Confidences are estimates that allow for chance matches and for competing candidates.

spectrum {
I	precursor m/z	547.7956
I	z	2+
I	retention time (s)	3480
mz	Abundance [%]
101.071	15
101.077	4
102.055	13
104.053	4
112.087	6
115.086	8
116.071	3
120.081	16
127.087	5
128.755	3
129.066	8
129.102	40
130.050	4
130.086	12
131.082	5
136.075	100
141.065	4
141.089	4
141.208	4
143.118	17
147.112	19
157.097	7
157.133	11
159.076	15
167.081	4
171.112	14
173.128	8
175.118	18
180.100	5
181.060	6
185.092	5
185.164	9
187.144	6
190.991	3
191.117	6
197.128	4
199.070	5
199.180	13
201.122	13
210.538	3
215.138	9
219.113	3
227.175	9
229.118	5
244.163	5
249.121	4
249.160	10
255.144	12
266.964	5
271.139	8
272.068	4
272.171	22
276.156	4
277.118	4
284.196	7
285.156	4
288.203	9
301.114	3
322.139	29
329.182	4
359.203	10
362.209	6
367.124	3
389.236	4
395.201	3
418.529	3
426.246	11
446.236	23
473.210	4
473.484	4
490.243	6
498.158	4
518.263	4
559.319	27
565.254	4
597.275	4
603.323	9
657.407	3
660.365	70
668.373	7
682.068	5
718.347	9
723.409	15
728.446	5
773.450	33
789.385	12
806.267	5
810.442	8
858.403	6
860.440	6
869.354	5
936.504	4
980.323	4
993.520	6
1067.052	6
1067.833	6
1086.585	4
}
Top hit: TGYLTLSSPR
Certainty: 99%
Chemical formula: C48H79N13O16 | Precursor error: -0.1 ppm
Peak annotations: 112.087 imm R-NH3; 131.082 a2; 136.075 imm Y; 141.065 b2-H2O; 157.097 int SP-CO; 159.076 b2; 167.081 int SP-H2O; 173.128 int LS-CO; 175.118 y1; 185.092 int SP; 187.144 int LT-CO; 197.128 int LT-H2O; 201.122 int LS; 215.138 int LT; 255.144 y2-NH3; 272.171 y2; 322.139 b3; 359.203 y3; 446.236 y4; 518.263 b5-H2O; 559.319 y5; 660.365 y6; 773.450 y7; 936.504 y8

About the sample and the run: Sampled organism(s): Marchantia polymorpha. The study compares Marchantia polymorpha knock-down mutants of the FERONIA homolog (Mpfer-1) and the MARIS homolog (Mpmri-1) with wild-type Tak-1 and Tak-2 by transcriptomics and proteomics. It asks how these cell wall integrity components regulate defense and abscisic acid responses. The sample was digested using trypsin. MS2 spectra: HCD, acquired on Q Exactive Plus.